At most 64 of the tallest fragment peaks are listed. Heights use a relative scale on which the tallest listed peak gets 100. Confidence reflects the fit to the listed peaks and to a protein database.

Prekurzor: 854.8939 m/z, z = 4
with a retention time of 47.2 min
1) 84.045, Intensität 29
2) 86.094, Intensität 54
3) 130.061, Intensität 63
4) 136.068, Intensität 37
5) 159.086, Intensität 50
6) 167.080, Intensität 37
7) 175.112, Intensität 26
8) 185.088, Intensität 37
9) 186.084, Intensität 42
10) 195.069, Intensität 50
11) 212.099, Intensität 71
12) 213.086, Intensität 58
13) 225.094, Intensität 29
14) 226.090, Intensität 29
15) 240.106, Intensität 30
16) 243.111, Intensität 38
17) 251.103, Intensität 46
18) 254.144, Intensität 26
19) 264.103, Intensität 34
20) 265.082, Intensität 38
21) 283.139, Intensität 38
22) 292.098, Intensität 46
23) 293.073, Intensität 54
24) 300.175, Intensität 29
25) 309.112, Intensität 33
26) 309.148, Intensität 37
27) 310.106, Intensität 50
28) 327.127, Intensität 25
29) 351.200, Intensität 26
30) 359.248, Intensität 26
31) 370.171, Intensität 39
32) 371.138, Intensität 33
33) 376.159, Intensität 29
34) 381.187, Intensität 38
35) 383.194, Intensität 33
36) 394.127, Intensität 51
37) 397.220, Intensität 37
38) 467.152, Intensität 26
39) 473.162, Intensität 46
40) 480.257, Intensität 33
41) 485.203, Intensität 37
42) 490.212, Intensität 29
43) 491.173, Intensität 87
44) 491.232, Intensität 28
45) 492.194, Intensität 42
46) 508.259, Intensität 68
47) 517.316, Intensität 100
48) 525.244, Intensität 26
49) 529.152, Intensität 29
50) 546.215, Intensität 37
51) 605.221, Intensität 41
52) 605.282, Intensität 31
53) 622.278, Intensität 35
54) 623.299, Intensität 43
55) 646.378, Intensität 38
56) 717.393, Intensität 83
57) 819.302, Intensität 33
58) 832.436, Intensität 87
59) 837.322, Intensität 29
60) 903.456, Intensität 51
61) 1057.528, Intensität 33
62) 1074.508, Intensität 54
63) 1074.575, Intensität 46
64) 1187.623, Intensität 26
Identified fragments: y3 +LAR at 359.248; y5 +GT at 517.316; y6 +E at 646.378; y7 +A at 717.393; y8 +D at 832.436; y9 +A at 903.456; y11 +GN at 1074.508; y12 +L at 1187.623; b2 +NP at 212.099; b3 +D at 327.127; b4 +Y at 490.212; b5 +D at 605.221; b7 +MT at 837.322; y11-NH3 at 1057.528; b2-NH3 at 195.069; b3-H2O at 309.112; b3-NH3 at 310.106; b4-NH3 at 473.162; b7-H2O at 819.302; int. GNA at 243.111; int. PNA at 283.139; int. NPSA at 370.171; int. PDY at 376.159; int. DYD at 394.127; int. PSAND at 485.203; int. PPNAQ at 508.259; int. PNAQN at 525.244; Imm-E-H2O at 84.045; Imm-L/I at 86.094
Interpretation: NPDYDMTPPNAQNPSANDWTLGNADAEGTLAR 0.90
PTMs: none | Formula: C143H214N42O54S | Calculated monoisotopic mass: 3415.5011 Da | Mass error: +13.3 ppm | Intensity explained: 49% | Bond coverage: 13 of 31 | Observed mass: 3415.546 Da | Stretches of unproven order: N1-P2, M6-T7, P8-T20, G22-N23, G28-T29, L30-R32

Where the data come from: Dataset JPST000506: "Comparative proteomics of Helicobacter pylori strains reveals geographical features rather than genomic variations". Sample conditions: organism: Helicobacter pylori. enzyme=trypsin.